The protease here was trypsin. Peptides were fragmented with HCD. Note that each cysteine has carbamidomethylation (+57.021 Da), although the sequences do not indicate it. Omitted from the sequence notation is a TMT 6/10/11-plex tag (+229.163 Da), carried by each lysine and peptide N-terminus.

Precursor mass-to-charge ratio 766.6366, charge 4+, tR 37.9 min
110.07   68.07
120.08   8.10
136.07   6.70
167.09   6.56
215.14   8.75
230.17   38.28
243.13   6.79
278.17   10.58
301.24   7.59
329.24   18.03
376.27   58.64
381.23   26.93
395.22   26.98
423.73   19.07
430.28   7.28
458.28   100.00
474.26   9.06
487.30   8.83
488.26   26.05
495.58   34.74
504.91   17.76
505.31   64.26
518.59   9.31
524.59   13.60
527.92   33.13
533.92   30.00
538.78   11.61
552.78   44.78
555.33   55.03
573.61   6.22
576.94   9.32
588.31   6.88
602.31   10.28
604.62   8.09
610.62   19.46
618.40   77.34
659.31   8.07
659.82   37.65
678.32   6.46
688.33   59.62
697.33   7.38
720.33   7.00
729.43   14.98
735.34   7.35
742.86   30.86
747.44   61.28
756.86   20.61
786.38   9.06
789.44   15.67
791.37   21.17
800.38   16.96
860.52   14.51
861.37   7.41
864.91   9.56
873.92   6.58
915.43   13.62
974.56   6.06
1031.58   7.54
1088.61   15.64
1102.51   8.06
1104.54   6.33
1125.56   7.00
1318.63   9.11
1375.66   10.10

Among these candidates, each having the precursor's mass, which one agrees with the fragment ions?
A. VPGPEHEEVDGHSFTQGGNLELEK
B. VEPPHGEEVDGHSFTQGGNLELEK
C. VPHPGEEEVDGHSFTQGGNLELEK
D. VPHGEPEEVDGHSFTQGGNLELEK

B fits best.

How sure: 0.99
Annotated peaks: 110.07 imm H; 120.08 imm F; 215.14 internal-LE-CO; 230.17 cleaved tag; 243.13 internal-LE; 301.24 a1; 329.24 b1; 376.27 y1; 395.22 b5++; 423.73 b6++; 430.28 a2; 458.28 b2; 487.30 y2-H2O; 488.26 b7++; 504.91 b12+++; 505.31 y2; 533.92 b13+++; 552.78 b8++; 555.33 b3; 602.31 b9++; 618.40 y3; 659.31 b16+++; 659.82 b10++; 678.32 b17+++; 688.33 b11++; 697.33 b18+++; 729.43 y4-H2O; 735.34 b19+++; 747.44 y4; 756.86 b12++; 789.44 b5; 791.37 b13-H2O++; 800.38 b13++; 860.52 y5; 864.91 b14-H2O++; 873.92 b14++; 915.43 b15-H2O++; 974.56 y6; 1031.58 y7; 1088.61 y8; 1102.51 b19++; 1104.54 b8; 1318.63 b10; 1375.66 b11